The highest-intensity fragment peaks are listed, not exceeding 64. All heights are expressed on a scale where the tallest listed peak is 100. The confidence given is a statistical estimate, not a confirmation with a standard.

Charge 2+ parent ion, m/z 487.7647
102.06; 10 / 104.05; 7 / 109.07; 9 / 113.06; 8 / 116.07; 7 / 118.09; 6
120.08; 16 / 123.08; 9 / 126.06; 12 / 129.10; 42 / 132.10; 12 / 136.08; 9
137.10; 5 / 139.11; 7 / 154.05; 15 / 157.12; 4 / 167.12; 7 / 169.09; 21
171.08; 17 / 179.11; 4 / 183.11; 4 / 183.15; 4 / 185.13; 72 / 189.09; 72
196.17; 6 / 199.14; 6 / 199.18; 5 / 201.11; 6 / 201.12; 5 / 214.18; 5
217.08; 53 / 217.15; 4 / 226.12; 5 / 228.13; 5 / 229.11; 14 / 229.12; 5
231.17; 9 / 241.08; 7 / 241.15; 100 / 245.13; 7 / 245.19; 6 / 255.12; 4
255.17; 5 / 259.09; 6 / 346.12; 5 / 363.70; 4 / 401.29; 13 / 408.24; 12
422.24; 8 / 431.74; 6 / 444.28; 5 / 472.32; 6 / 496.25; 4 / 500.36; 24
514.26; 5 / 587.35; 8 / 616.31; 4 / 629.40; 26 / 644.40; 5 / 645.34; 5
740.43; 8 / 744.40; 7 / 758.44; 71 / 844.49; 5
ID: SEEEVRLL (very high, 99%)
Mods: none
Monoisotopic mass: 973.5080 Da
Precursor error: +7.0 ppm
Bond coverage: 6 of 7
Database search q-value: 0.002
Taxon: Mus musculus
Measured neutral mass: 973.515 Da
Interpreted peaks: imm. E at 102.06; y1 at 132.10; a2 at 189.09; b2 at 217.08; y2 at 245.19; b3 at 346.12; y3 at 401.29; y4 at 500.36; internal EEVR at 514.26; y5 at 629.40; y6-H2O at 740.43; y6 at 758.44

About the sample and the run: The sample was obtained from Mus musculus. Sample conditions: material: brain; strain: C57BL/KS; genotype: Lepr db/+; health: lean control; time: age 15 weeks. The experiment did not involve protease digestion of the sample. Frag. method: HCD.